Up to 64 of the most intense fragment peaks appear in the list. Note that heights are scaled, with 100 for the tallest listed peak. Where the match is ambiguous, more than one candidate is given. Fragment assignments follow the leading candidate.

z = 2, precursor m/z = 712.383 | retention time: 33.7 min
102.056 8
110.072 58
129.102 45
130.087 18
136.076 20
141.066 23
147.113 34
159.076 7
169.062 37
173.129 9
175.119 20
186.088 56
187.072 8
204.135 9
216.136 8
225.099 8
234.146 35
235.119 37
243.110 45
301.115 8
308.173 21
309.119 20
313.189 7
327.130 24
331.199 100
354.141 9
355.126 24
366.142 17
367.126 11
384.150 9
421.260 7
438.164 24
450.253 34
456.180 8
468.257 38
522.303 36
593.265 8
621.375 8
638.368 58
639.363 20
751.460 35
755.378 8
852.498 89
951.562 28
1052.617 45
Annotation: 147.113: y1 +K | 234.146: y2 +S | 331.199: y3 +P | 468.257: y4 +H | 638.368: y6 +GI | 751.460: y7 +I | 852.498: y8 +T | 951.562: y9 +V | 1052.617: y10 +T | 186.088: b2 +AN | 243.110: b3 +G | 129.102: y1-H2O | 130.087: y1-NH3 | 216.136: y2-H2O | 313.189: y3-H2O | 450.253: y4-H2O | 169.062: b2-NH3 | 225.099: b3-H2O | 354.141: b4-H2O | 355.126: b4-NH3 | 456.180: b5-NH3 | 159.076: int GE-CO | 187.072: int GE | 235.119: int HP | 301.115: int NGE | 308.173: int GIH | 421.260: int IGIH | 102.056: E immonium | 110.072: H immonium
Proposed peptide: ANGETVTIGIHPSK - very strong, 99%
Molecular formula: C61H102N18O21 | Calculated mass: 1422.7467 Da | Organism: Toxoplasma gondii | Observed mass: 1422.751 Da

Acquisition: The specimen is from Toxoplasma gondii RH. Experimental condition: strain: RH; material: tachyzoites (purified from human foreskin fibroblasts); treatment: biotin 160 µM; time: 18 h; medium: D10 medium on human foreskin fibroblasts; extract: streptavidin pull-down of biotinylated proteins, on-bead trypsin digest. Digested with trypsin. Mass spectrometer used: Q Exactive.